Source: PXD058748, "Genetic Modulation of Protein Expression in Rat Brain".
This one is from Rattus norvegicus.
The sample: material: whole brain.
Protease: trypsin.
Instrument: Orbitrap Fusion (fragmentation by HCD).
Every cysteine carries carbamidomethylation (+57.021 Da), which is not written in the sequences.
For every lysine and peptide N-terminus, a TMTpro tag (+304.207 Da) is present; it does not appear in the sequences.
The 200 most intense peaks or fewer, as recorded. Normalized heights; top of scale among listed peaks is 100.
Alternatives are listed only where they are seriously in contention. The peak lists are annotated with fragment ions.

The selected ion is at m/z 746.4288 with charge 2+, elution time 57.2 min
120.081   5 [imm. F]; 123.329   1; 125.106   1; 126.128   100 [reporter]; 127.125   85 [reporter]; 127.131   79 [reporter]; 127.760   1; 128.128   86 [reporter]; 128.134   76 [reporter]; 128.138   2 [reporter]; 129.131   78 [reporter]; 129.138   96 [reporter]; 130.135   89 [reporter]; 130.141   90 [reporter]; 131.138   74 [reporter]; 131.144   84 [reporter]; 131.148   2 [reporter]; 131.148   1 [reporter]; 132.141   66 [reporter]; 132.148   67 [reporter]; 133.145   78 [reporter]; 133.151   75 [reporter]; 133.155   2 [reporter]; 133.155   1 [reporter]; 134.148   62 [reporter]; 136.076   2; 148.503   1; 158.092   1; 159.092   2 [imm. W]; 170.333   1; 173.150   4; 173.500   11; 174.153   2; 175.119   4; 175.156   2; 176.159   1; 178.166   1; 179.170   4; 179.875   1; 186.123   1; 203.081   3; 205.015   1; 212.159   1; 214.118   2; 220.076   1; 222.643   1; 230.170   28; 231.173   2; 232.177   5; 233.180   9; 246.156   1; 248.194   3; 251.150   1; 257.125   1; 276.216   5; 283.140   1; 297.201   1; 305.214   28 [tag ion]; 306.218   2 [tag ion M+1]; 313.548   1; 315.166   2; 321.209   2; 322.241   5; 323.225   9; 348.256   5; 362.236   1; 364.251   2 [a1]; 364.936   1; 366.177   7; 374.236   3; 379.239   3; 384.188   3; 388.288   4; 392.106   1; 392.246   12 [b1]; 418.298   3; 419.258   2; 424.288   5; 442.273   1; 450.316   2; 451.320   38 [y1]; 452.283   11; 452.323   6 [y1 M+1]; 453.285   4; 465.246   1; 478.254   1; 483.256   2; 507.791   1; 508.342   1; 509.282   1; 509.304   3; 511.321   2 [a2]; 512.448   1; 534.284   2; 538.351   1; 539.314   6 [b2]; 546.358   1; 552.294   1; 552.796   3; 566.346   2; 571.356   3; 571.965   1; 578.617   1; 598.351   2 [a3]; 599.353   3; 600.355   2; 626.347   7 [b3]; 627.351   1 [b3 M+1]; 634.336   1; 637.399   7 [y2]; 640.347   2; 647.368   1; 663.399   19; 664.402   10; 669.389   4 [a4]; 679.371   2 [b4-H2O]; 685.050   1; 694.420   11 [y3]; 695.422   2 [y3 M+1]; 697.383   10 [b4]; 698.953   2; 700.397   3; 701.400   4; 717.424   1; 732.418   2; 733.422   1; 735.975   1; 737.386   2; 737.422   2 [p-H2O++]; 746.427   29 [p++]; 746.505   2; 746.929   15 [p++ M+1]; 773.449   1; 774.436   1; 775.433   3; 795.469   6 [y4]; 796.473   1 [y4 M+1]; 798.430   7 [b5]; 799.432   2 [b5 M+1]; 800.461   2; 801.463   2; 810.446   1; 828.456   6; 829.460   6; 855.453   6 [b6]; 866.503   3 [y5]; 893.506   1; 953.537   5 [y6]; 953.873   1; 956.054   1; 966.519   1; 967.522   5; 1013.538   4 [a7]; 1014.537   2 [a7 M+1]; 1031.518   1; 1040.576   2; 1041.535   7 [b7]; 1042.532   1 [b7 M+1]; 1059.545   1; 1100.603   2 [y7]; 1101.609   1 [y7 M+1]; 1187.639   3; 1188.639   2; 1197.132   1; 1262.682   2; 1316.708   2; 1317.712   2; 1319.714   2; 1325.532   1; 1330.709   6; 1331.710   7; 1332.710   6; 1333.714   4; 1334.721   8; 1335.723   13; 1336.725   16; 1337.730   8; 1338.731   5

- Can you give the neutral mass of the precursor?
  M = (m/z − 1.00728) × 2 = 1490.843 Da.

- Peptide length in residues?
  Length: 8 residues.

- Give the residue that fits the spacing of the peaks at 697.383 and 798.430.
  Gap: 101.047 | Match: threonine (T) | Residue mass: 101.048

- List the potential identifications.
  * SFSATGWK (confident, 99%)

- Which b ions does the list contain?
  b1, b2, b3, b4, b5, b6 and b7.

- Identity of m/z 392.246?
  The ion b1 accounts for m/z 392.246: the first residue (S), charge 1+.

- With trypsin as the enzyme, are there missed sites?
  Missed cleavages: none.

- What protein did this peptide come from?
  Kynurenine--oxoglutarate transaminase 1 (Kyat1, Q08415), residues 248 to 255.